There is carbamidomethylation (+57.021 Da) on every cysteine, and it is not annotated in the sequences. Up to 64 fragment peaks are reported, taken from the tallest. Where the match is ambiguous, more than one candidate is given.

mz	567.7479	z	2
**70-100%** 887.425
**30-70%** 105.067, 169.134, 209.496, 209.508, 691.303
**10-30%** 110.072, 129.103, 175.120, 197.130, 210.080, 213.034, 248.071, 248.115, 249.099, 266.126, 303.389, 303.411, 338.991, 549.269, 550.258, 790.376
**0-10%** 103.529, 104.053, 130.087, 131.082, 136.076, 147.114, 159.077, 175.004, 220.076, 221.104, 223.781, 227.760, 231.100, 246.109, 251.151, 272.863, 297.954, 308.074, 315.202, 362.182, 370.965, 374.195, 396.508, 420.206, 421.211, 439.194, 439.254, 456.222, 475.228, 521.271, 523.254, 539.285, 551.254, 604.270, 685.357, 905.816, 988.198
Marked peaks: {"y1": 175.120, "y4": 475.228, "y5": 604.270, "y6": 691.303, "y7": 790.376, "y8": 887.425, "b2": 248.071, "a2": 220.076}
Suggested sequence: SCPVSEANDR
Assignment confidence: 99%
Also possible: -
Modifications: only the fixed ones; Molecular formula: C43H71N15O19S; Calculated mass: 1133.4771 Da; Intensity explained: 28%; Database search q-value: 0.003; From protein: Alpha-mannosidase (LManII, Q8IPB7); Residues: 492-501; Measured neutral mass: 1133.481 Da; Termini: one end was not made by the enzyme; Residues whose order the peaks leave open: S1-C2, A7-D9

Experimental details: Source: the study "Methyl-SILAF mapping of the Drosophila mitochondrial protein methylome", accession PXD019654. The biological source of the sample is Drosophila melanogaster. Proteins were digested with trypsin. Fragmentation by HCD.